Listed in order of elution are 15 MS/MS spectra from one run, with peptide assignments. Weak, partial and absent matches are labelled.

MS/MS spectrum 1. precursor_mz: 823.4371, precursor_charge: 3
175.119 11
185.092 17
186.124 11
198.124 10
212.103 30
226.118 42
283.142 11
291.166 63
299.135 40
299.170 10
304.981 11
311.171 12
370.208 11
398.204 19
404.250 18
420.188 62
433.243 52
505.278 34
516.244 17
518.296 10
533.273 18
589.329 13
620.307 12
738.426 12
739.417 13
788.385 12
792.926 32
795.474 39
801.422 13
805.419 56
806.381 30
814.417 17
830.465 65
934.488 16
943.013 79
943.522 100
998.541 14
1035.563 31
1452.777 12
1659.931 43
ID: SPNVGQPQPSPAKRPLPAPDTGQK as its M+1 isotope
Match confidence: 90%
Competing matches: -
Explained intensity: 47%
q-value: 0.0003
Observed mass: 2467.289 Da (M+1 peak)
Fragment annotation: 185.092 = b2, 283.142 = internal-GQP, 299.135 = b3, 311.171 = internal-PNV, 370.208 = a4, 398.204 = b4, 433.243 = y4, 738.426 = y14^2, 830.465 = y16^2, 934.488 = y18-17^2, 943.013 = y18^2, 943.522 = y18^2+i, 998.541 = y19-17^2, 1035.563 = y20^2, 1659.931 = y16

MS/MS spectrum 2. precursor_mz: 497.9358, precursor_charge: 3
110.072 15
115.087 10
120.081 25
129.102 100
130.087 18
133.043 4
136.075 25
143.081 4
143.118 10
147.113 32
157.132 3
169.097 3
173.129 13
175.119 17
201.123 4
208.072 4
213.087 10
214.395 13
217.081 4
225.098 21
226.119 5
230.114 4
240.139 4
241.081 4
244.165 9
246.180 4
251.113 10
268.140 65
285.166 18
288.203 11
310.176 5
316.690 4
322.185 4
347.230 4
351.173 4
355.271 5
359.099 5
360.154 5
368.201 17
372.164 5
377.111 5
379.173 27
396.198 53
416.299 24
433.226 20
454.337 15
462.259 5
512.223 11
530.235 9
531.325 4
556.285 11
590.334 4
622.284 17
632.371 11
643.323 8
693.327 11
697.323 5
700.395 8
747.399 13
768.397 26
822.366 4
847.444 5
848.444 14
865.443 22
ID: KLIVSQEAC[Carbamidomethyl]DTVK as its M+1 isotope
Match confidence: 90%
Competing matches: -
Explained intensity: 26%
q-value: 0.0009
Observed mass: 1490.786 Da (M+1 peak)
Fragment annotation: 129.102 = y1-18, 130.087 = y1-17, 133.043 = imm C(cam), 147.113 = y1, 246.180 = y2, 347.230 = y3, 355.271 = b3, 454.337 = b4, 462.259 = y4, 622.284 = y5, 693.327 = y6, 822.366 = y7

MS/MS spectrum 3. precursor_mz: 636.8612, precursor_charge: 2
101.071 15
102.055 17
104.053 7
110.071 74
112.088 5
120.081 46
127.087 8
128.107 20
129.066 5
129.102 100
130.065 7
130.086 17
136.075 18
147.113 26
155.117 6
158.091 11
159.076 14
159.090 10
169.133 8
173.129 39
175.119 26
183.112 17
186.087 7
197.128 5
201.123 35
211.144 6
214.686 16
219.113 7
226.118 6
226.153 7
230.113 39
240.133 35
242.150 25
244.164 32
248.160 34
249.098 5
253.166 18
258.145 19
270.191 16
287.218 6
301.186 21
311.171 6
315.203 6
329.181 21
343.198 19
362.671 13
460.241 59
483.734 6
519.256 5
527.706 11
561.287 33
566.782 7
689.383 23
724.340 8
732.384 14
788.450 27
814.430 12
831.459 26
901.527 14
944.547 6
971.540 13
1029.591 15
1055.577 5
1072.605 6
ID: VTGAIVK[Carbamyl]TPDTK
Match confidence: 90%
Competing matches: -
Explained intensity: 52%
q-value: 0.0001
Observed mass: 1271.708 Da
Fragment annotation: 129.102 = y1-18, 130.086 = y1-17, 147.113 = y1, 173.129 = a2, 183.112 = b2-18, 201.123 = b2, 230.113 = internal-TGA, 240.133 = b3-18, 242.150 = internal-GAI, 248.160 = y2, 258.145 = b3, 301.186 = a4, 311.171 = b4-18, 329.181 = b4, 343.198 = internal-TGAI, 460.241 = y4, 561.287 = y5, 732.384 = y6, 814.430 = y7-17, 831.459 = y7, 944.547 = y8, 1055.577 = y10-17, 1072.605 = y10

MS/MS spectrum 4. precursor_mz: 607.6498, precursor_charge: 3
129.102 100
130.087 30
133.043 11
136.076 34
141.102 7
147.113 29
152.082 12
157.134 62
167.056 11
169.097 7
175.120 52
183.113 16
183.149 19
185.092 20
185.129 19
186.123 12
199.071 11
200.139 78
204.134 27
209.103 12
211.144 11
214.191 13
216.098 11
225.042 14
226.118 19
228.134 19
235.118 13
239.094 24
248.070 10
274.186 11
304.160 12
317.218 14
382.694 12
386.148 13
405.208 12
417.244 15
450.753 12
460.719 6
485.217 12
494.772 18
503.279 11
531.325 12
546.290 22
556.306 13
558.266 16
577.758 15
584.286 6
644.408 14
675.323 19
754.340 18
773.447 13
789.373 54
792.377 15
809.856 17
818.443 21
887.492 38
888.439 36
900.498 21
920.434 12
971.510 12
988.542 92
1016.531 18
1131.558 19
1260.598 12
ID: TTAHFPHQPQC[Carbamidomethyl]VVLGK as its M+1 isotope
Match confidence: 90%
Competing matches: -
Explained intensity: 24%
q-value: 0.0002
Observed mass: 1819.928 Da (M+1 peak)
Fragment annotation: 129.102 = y1-18, 130.087 = y1-17, 133.043 = imm C(cam), 147.113 = y1, 185.092 = b2-18, 186.123 = y2-18, 204.134 = y2, 317.218 = y3, 450.753 = y8^2, 460.719 = b8^2, 558.266 = b5, 792.377 = b7, 900.498 = y8, 920.434 = b8

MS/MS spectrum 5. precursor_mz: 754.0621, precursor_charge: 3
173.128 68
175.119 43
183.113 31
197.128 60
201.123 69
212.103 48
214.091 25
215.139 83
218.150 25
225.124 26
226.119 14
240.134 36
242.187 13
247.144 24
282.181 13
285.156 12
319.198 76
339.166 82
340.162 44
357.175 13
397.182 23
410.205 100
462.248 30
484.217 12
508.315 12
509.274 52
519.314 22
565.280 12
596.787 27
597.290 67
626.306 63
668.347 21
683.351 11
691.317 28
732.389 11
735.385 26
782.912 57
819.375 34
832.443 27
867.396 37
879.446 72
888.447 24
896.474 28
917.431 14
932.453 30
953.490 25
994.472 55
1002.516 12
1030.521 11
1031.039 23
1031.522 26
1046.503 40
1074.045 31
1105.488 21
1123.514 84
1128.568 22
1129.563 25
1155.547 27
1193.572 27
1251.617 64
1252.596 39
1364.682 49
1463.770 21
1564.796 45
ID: ISGPNQVTVIKEDGSSETVTAK
Match confidence: 75%
Competing matches: -
Observed mass: 2259.164 Da
Fragment annotation: 173.128 = a2, 183.113 = b2-18, 201.123 = b2, 212.103 = internal-PN, 218.150 = y2, 240.134 = b3-18, 242.187 = internal-IK, 319.198 = y3, 340.162 = internal-PNQ, 397.182 = internal-GPNQ, 519.314 = y5, 597.290 = b6, 626.306 = y12^2, 668.347 = y19^3, 732.389 = y14^2, 735.385 = y7, 782.912 = y15^2, 832.443 = y16^2, 879.446 = y9, 896.474 = b9, 953.490 = y18^2, 994.472 = y10, 1030.521 = y20^2, 1074.045 = y21^2, 1105.488 = y11-18, 1123.514 = y11, 1251.617 = y12, 1364.682 = y13, 1463.770 = y14, 1564.796 = y15

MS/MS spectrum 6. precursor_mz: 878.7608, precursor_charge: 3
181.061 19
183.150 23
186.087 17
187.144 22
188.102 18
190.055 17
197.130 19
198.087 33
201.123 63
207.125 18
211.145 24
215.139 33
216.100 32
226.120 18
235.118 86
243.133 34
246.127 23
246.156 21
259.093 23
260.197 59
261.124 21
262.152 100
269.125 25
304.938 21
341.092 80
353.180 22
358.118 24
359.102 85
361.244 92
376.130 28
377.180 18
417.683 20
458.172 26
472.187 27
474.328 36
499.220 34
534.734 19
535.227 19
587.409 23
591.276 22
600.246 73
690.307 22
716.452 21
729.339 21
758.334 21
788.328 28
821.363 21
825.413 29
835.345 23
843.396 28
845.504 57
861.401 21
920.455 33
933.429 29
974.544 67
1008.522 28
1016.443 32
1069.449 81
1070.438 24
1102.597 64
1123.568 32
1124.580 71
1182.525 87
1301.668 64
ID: QSC[Carbamidomethyl]IEPHYAIM[Oxidation]NAQEEELLTIK as its M+1 isotope
Match confidence: 98%
Competing matches: -
Explained intensity: 59%
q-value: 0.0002
Observed mass: 2633.261 Da (M+1 peak)
Fragment annotation: 186.087 = internal-NA, 187.144 = internal-LT-28, 188.102 = a2, 197.130 = internal-LT-18, 198.087 = b2-18, 207.125 = internal-PH-28, 215.139 = internal-LT, 216.100 = b2, 235.118 = internal-PH, 243.133 = internal-IE, 259.093 = internal-EE, 260.197 = y2, 358.118 = b3-18, 359.102 = b3-17, 361.244 = y3, 376.130 = b3, 417.683 = b7-18^2, 472.187 = b4-17, 474.328 = y4, 499.220 = b8-18^2, 534.734 = b9-18^2, 535.227 = b9-17^2, 587.409 = y5, 591.276 = b10-18^2, 600.246 = b5-18, 716.452 = y6, 729.339 = internal-PHYAIM[Oxidation], 821.363 = b14-18^2, 835.345 = b7-17, 845.504 = y7, 974.544 = y8, 1008.522 = y17^2, 1069.449 = b9-17, 1102.597 = y9, 1182.525 = b10-17

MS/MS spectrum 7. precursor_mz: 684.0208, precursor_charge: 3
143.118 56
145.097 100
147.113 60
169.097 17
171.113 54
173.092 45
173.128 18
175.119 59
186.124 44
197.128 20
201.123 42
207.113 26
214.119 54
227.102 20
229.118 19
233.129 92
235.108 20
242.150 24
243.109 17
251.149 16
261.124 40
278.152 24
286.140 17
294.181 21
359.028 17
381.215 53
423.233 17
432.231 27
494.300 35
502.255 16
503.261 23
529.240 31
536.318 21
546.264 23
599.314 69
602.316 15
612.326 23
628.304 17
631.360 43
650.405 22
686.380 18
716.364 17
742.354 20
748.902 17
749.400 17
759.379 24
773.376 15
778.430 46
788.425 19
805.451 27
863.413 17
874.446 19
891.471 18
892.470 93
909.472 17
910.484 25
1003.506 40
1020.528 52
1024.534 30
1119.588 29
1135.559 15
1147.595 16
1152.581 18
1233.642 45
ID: GLAYVEFADEHSASQALLK as its M+1 isotope
Match confidence: 30%
Competing matches: -
Observed mass: 2049.041 Da (M+1 peak)
Fragment annotation: 143.118 = a2, 147.113 = y1, 171.113 = b2, 242.150 = b3, 773.376 = y14^2

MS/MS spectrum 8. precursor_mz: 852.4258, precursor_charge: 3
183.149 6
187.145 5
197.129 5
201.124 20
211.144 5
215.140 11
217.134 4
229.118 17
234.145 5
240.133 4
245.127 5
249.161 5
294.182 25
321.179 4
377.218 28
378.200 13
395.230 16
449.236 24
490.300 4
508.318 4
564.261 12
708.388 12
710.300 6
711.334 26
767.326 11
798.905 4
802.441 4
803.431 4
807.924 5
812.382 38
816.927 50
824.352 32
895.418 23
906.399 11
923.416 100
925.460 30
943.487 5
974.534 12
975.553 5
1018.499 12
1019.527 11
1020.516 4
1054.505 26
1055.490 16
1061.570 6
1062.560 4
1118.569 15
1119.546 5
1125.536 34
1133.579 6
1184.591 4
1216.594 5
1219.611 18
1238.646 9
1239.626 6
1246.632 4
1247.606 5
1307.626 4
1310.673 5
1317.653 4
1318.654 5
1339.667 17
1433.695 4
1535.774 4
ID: GVHC[Propionamide]NGAGGVPPVTLAEITFDAGSSK
Match confidence: 65%
Competing matches: -
Observed mass: 2554.256 Da
Fragment annotation: 187.145 = internal-TL-28, 197.129 = internal-VP, 201.124 = internal-VT, 215.140 = internal-TL, 234.145 = y2, 294.182 = internal-VPP, 321.179 = y3, 378.200 = y4, 395.230 = internal-PPVT, 449.236 = y5, 564.261 = y6, 710.300 = b7, 711.334 = y7, 767.326 = b8, 807.924 = y16-18^2, 812.382 = y8, 816.927 = y16^2, 824.352 = b9, 895.418 = a10, 906.399 = b10-17, 923.416 = b10, 925.460 = y9, 1054.505 = y10, 1125.536 = y11, 1216.594 = b13, 1238.646 = y12, 1317.653 = b14, 1318.654 = b14+i, 1339.667 = y13, 1535.774 = y15

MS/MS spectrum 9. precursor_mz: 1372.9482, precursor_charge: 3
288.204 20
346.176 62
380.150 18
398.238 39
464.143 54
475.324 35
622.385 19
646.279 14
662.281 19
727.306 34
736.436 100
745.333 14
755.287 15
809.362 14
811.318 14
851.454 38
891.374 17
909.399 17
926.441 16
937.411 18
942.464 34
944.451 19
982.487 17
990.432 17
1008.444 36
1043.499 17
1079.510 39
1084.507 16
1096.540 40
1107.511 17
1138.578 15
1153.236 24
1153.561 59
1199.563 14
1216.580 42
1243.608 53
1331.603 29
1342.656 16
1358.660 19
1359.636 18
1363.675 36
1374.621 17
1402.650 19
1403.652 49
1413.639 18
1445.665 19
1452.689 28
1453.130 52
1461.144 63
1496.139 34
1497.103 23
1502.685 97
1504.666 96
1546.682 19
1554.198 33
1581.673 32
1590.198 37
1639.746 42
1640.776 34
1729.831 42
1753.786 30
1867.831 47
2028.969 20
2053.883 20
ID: VVM[Oxidation]GGSDFQAVSPYTYDDLWNNHGSDFNMDNFSIQK as its M+2 isotope
Match confidence: 90%
Competing matches: -
Explained intensity: 43%
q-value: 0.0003
Observed mass: 4115.823 Da (M+2 peak)
Fragment annotation: 346.176 = b3, 380.150 = internal-TYD, 662.281 = b7, 809.362 = b8, 851.454 = y7, 937.411 = b9, 982.487 = y8, 990.432 = b10-18, 1008.444 = b10, 1079.510 = y9-17, 1096.540 = y9, 1107.511 = b11, 1243.608 = y10, 1445.665 = y12, 1461.144 = y24^2, 1496.139 = y25-17^2, 1502.685 = y13, 1504.666 = y25^2, 1554.198 = y26^2, 1639.746 = y14, 1753.786 = y15, 1867.831 = y16, 2053.883 = y17

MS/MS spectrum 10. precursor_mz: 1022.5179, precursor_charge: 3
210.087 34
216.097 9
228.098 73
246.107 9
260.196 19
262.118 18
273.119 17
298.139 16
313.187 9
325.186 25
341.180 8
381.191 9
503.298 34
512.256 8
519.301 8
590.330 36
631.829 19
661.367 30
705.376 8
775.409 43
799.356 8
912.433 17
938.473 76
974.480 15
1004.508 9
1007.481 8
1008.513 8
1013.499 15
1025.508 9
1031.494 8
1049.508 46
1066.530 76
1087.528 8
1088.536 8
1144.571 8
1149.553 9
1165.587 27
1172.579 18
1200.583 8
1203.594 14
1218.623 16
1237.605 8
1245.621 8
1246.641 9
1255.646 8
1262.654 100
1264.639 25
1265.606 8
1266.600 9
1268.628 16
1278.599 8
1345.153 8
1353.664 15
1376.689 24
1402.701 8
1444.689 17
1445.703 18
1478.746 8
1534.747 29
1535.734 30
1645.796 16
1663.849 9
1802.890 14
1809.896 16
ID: ASSLGNTFILNHFQGTNPVQYNASGWLK as its M+1 isotope
Match confidence: 95%
Competing matches: -
Explained intensity: 64%
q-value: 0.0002
Observed mass: 3064.532 Da (M+1 peak)
Fragment annotation: 216.097 = internal-NT, 228.098 = b3-18, 246.107 = b3, 260.196 = y2, 273.119 = internal-GNT, 325.186 = internal-PVQ, 341.180 = b4-18, 503.298 = y4, 590.330 = y5, 631.829 = y11^2, 661.367 = y6, 775.409 = y7, 938.473 = y8, 1049.508 = y9-17, 1066.530 = y9, 1087.528 = y19^2, 1165.587 = y10, 1245.621 = y11-17, 1255.646 = b12, 1262.654 = y11, 1345.153 = y24-17^2, 1353.664 = y24^2, 1376.689 = y12, 1402.701 = b13, 1534.747 = y14, 1645.796 = y15-17, 1802.890 = b17, 1809.896 = y16

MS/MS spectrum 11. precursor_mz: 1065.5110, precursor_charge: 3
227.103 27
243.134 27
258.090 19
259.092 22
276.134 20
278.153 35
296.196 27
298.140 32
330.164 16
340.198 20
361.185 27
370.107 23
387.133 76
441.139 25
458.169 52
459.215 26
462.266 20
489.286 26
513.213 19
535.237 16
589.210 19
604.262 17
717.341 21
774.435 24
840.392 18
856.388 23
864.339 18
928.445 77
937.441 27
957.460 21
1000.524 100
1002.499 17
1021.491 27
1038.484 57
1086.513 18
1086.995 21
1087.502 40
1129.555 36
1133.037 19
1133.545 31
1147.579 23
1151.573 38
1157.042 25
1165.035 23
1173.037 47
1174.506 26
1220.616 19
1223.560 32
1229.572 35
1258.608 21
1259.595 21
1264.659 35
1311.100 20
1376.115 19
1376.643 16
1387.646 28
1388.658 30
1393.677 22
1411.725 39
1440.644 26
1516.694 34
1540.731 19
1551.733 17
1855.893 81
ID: ISLEEYIGDMWPNKEEEEPEWVKGER as its M+2 isotope
Match confidence: 90%
Competing matches: -
Explained intensity: 41%
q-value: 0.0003
Observed mass: 3193.511 Da (M+2 peak)
Fragment annotation: 296.196 = b3-18, 330.164 = internal-SLE, 340.198 = internal-PNK, 361.185 = y3, 489.286 = y4, 535.237 = internal-LEEY, 717.341 = b6-18, 774.435 = y6, 928.445 = y15^2, 1000.524 = y8, 1021.491 = y16^2, 1086.995 = y17^2, 1087.502 = y17^2+i, 1129.555 = y9, 1173.037 = y19^2, 1229.572 = y20^2, 1258.608 = y10, 1311.100 = y21^2, 1387.646 = y11, 1388.658 = y11+i, 1516.694 = y12, 1855.893 = y15

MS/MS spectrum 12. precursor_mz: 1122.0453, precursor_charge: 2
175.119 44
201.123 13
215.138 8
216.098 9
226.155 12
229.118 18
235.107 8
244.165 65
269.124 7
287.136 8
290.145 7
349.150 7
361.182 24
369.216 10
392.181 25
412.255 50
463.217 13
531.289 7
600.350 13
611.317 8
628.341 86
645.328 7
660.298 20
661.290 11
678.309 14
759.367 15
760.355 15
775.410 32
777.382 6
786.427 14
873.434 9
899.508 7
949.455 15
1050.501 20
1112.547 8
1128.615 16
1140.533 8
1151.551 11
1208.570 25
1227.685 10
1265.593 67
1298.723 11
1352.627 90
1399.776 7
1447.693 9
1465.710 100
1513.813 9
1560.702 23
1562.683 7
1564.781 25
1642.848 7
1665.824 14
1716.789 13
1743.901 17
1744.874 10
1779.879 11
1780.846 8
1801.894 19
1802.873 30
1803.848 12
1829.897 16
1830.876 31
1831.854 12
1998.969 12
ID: DLWSNVVMSGGSTMFPGIADR as its M+3 isotope
Match confidence: 80%
Competing matches: DLWSN[Deamidated]VVMSGGSTMFPGIADR as its M+2 isotope - 10%
Observed mass: 2242.076 Da (M+3 peak)
Fragment annotation for the first candidate: 175.119 = y1, 201.123 = a2, 229.118 = b2, 290.145 = y2, 361.182 = y3, 531.289 = y5, 611.317 = y6-17, 628.341 = y6, 775.410 = y7, 1151.551 = y11, 1208.570 = y12

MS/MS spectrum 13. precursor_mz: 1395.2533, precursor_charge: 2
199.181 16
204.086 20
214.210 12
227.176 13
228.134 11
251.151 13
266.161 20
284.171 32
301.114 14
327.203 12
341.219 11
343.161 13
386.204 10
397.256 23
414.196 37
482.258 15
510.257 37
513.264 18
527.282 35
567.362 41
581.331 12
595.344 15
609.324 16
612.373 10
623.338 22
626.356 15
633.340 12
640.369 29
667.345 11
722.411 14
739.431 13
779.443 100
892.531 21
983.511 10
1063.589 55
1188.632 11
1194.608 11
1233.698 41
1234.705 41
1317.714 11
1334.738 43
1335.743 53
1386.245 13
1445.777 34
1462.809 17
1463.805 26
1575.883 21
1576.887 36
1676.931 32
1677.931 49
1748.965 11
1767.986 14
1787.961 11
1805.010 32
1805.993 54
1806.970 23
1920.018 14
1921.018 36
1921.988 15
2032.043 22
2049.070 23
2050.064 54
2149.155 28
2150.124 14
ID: LIADNLVEDGATLQTGIGNLPDAVLHK as its M+2 isotope
Match confidence: 98%
Competing matches: -
Explained intensity: 78%
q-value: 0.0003
Observed mass: 2788.492 Da (M+2 peak)
Fragment annotation: 199.181 = a2, 227.176 = b2, 228.134 = internal-NL, 251.151 = internal-LH, 266.161 = y2-18, 284.171 = y2, 301.114 = internal-ADN, 327.203 = internal-NLV, 343.161 = internal-DNL, 397.256 = y3, 414.196 = internal-IADN, 510.257 = b5-17, 527.282 = b5, 567.362 = y5, 612.373 = a6, 623.338 = b6-17, 633.340 = internal-PDAVLH, 640.369 = b6, 722.411 = b7-17, 739.431 = b7, 779.443 = y7, 892.531 = y8, 983.511 = b9, 1063.589 = y10, 1194.608 = b12-18, 1233.698 = y12, 1234.705 = y12+i, 1317.714 = y13-17, 1334.738 = y13, 1335.743 = y13+i, 1445.777 = y14-17, 1462.809 = y14, 1463.805 = y14+i, 1575.883 = y15, 1576.887 = y15+i, 1676.931 = y16, 1677.931 = y16+i, 1787.961 = y18-17, 1805.010 = y18, 1920.018 = y19, 1921.018 = y19+i, 2032.043 = y20-17, 2049.070 = y20, 2050.064 = y20+i

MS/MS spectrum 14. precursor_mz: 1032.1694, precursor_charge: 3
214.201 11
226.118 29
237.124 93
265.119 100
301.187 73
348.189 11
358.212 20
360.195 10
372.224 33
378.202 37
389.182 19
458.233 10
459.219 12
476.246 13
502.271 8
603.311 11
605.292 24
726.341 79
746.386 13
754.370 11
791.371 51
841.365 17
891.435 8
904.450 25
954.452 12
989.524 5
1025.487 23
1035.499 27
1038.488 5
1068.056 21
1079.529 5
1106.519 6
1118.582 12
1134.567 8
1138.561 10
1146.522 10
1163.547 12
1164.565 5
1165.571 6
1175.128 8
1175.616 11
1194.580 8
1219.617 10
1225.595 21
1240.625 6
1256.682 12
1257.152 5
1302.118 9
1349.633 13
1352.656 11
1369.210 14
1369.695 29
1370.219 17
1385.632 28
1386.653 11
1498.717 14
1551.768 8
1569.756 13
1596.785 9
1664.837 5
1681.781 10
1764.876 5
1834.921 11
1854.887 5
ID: TYILSQGPLEHTAGQFWQMIWEQNSK as its M+2 isotope
Match confidence: 50%
Competing matches: TYILSQ[Deamidated]GPLEHTAGQFWQMIWEQNSK as its M+1 isotope - 45%
Observed mass: 3093.486 Da (M+2 peak)
Fragment annotation for the first candidate: 237.124 = a2, 265.119 = b2, 348.189 = y3, 360.195 = b3-18, 378.202 = b3, 458.233 = y4-18, 459.219 = y4-17, 476.246 = y4, 605.292 = y5, 791.371 = y6, 904.450 = y7, 1025.487 = parent-18^3, 1035.499 = y8, 1146.522 = y9-17, 1163.547 = y9, 1165.571 = y19^2, 1349.633 = y10, 1596.785 = b15, 1681.781 = y13

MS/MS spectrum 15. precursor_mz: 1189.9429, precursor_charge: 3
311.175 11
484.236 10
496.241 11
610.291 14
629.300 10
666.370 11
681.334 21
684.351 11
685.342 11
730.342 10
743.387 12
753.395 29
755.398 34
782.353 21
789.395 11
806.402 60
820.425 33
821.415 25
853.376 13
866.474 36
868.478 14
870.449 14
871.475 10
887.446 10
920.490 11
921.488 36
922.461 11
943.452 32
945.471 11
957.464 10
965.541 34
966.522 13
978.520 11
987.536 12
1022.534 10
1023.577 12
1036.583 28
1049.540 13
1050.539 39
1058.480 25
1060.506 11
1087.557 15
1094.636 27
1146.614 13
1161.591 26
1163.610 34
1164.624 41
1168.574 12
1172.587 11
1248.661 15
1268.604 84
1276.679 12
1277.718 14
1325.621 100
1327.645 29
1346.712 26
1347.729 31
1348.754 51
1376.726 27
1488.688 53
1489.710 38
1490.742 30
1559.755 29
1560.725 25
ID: ILIPGITDTVAPLTEEETLAYGPIDFDMEVFR as its M+2 isotope
Match confidence: 90%
Competing matches: -
Explained intensity: 23%
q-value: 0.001
Observed mass: 3566.807 Da (M+2 peak)
Fragment annotation: 681.334 = y5, 887.446 = y15^2, 943.452 = y7, 1058.480 = y8, 1094.636 = b11, 1268.604 = y10, 1325.621 = y11, 1488.688 = y12

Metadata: The sample comes from Dreissena polymorpha. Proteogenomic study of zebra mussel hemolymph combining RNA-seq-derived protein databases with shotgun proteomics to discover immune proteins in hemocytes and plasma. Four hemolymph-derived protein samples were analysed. Proteins were subjected to digestion with trypsin. Instrument for these spectra: Q Exactive.